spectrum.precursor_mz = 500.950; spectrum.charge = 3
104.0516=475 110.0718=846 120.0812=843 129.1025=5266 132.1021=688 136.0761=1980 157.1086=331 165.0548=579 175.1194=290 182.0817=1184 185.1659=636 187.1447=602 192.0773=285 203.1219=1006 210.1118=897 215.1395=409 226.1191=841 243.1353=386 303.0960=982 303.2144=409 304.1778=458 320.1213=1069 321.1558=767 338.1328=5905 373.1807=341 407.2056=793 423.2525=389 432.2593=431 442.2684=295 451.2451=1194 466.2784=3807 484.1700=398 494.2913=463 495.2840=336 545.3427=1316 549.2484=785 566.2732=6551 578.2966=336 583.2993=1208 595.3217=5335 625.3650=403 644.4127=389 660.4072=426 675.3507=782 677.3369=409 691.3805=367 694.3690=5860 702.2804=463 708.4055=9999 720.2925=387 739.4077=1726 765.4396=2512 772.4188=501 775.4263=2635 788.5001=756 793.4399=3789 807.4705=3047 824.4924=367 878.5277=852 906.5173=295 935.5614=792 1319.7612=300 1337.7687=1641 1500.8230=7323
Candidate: RFFDKVIEKRY - 0.99
PTMs: none; Formula: C71H109N19O17; Share of listed intensity explained: 57%; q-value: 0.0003
Identified fragments: 182.0817 [y1] | 466.2784 [y3] | 595.3217 [y4] | 708.4055 [y5] | 807.4705 [y6] | 935.5614 [y7] | 304.1778 [b2] | 451.2451 [b3] | 566.2732 [b4] | 694.3690 [b5] | 793.4399 [b6] | 906.5173 [b7] | 1319.7612 [b10] | 321.1558 [y2-NH3] | 578.2966 [y4-NH3] | 691.3805 [y5-NH3] | 549.2484 [b4-NH3] | 677.3369 [b5-NH3] | 775.4263 [b6-H2O] | 423.2525 [a3] | 765.4396 [a6] | 878.5277 [a7] | 215.1395 [internal IE-CO] | 243.1353 [internal IE] | 120.0812 [Imm-F] | 136.0761 [Imm-Y]

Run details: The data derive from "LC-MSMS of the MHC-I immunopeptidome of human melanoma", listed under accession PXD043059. The sample derives from Homo sapiens. The peptides under study were measured in the absence of a protease digestion step. Measured on orbitrap.